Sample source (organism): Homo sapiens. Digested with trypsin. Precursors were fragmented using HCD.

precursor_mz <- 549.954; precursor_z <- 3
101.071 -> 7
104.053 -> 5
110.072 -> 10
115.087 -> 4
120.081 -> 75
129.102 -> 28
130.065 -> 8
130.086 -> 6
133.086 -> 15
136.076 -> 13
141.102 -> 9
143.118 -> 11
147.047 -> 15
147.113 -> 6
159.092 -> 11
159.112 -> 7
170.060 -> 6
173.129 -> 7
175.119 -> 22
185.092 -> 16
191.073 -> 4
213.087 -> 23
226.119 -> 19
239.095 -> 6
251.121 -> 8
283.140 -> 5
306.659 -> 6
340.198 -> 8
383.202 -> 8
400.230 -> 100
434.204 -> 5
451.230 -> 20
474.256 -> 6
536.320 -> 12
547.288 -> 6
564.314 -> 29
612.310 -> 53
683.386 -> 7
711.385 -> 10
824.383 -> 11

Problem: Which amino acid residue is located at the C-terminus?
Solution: Arginine, i.e. R.

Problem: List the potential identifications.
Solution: PAGPQLFLPDPDPQR (0.99)

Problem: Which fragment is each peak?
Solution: y1 +R = 175.119, y3 +PQ = 400.230, y5 +PD = 612.310, y5++ = 306.659, y7 +PD = 824.383, b3 +PAG = 226.119, b5 +PQ = 451.230, b6 +L = 564.314, b7 +F = 711.385, y3-NH3 = 383.202, b5-NH3 = 434.204, b6-NH3 = 547.288, a2 = 141.102, a6 = 536.320, a7 = 683.386, internal PD-CO = 185.092, internal PD = 213.087, internal GPQ = 283.140, Q immonium = 101.071, F immonium = 120.081

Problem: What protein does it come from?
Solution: Protein PAXX (PAXX, Q9BUH6), residues 155 to 169.